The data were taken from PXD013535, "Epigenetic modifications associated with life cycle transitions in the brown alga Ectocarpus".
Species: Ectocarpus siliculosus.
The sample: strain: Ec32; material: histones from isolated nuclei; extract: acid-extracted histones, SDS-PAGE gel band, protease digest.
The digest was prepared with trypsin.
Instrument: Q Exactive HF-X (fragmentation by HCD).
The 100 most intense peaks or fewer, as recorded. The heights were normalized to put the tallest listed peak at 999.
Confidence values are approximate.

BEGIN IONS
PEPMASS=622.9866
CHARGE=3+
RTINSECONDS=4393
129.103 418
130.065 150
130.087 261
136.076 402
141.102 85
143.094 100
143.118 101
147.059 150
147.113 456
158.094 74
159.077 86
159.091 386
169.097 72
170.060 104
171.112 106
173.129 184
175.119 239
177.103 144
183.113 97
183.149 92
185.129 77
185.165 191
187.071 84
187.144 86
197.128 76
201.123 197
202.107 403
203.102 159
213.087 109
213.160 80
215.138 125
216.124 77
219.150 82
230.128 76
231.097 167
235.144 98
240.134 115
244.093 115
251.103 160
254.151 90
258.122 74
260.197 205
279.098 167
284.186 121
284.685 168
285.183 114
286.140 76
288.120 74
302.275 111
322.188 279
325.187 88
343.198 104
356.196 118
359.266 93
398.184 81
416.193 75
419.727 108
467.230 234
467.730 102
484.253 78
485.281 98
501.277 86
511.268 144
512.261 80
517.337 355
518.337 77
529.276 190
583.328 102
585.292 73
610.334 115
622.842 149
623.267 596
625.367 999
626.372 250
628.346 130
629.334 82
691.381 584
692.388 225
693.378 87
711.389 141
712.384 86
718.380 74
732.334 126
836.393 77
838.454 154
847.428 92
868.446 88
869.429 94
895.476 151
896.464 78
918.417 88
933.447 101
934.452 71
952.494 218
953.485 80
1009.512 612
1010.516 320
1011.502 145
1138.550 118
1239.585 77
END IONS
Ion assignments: 129.10 = y1-H2O, 130.09 = y1-NH3, 147.11 = y1, 159.09 = W immonium, 230.13 = a2, 244.09 = int EGG, 258.12 = b2, 260.20 = y2, 288.12 = int TEG, 343.20 = int AGTL, 359.27 = y3, 398.18 = b4-H2O, 416.19 = b4, 419.73 = y7 2+, 511.27 = b5-H2O, 517.34 = y5, 518.34 = y5 M+1, 529.28 = b5, 610.33 = b6-H2O, 628.35 = b6, 691.38 = y6, 692.39 = y6 M+1, 711.39 = b7-H2O, 838.45 = y7, 895.48 = y8, 952.49 = y9, 1009.51 = y10, 1010.52 = y10 M+1, 1011.50 = b11-H2O, 1138.55 = y11
Proposed peptides:
1. WAGTLVTEGGGFC[Propionamide]GTVIK	90%
Modifications: propionamide on C13
Molecular formula: C84H131N21O25S
Monoisotopic mass: 1865.9346 Da
Error: +1.8 ppm
Protein: NADH:ubiquinone oxidoreductase complex I (Esi_0013_0187, D8LEE1)
Residues: 271-288
Protein's organism: Ectocarpus siliculosus
Order not fixed by the main ion series: W1-A2, G3-T4, G14-T15